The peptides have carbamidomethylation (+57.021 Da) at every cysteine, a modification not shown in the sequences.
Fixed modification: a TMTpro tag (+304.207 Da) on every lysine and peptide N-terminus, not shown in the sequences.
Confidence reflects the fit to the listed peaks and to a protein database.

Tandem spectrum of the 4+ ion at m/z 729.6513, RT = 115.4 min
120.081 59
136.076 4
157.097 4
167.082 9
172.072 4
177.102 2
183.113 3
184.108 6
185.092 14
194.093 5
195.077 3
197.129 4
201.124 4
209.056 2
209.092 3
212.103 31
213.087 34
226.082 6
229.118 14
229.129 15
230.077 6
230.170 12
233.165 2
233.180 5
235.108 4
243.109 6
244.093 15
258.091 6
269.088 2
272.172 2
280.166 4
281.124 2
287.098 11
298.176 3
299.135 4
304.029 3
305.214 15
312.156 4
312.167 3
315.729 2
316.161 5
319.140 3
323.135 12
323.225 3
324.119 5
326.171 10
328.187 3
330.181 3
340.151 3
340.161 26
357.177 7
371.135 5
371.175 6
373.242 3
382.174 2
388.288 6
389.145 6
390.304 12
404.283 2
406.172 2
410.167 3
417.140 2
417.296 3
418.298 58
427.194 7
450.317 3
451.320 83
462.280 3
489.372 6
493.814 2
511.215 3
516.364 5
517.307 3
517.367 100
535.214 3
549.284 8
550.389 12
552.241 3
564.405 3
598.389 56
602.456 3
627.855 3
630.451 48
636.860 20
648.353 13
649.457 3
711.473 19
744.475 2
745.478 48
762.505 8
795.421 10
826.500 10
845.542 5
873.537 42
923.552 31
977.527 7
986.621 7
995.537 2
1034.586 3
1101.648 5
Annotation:
mz,ion
451.32,y1
598.39,y2
711.47,y3
826.50,y4
923.55,y5
462.28,y5++
418.30,b1
517.37,b2
630.45,b3
745.48,b4
873.54,b5
986.62,b6
1101.65,b7
1034.59,y6-NH3
517.31,y6-H2O++
390.30,a1
489.37,a2
602.46,a3
845.54,a5
157.10,SP-CO internal
167.08,SP-H2O internal
172.07,NG internal
184.11,PN-CO internal
185.09,SP internal
201.12,ID-CO internal
212.10,PN internal
213.09,PD internal
229.12,ID internal
230.08,DN internal
235.11,FS internal
243.11,NQ internal
244.09,DQ internal
281.12,SPN-H2O internal
287.10,DNG internal
299.14,SPN internal
319.14,NGF internal
326.17,PDL internal
328.19,VID internal
340.16,PNQ internal
357.18,IDQ internal
382.17,FFS internal
427.19,SPNQ internal
552.24,PNQPD internal
120.08,F immonium
305.21,tag ion
Hits:
#1 LVIDQIDNGFFSPNQPDLFK: 0.99
PTMs: only the fixed ones; Formula: C123[13C]14H209N27[15N]4O38; Theoretical neutral mass: 2914.5726 Da; Explained intensity: 76%; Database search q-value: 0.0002; Precursor neutral mass: 2914.576 Da; Order not fixed by the main ion series: N8-Q15

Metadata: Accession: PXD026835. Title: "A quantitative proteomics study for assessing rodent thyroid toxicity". Biological source: Rattus norvegicus. Conditions of this sample: strain: Wistar (RjHan:WI), male; material: liver; fraction: 1. The digestion used trypsin. Spectra were acquired by HCD fragmentation; the instrument was Q Exactive HF.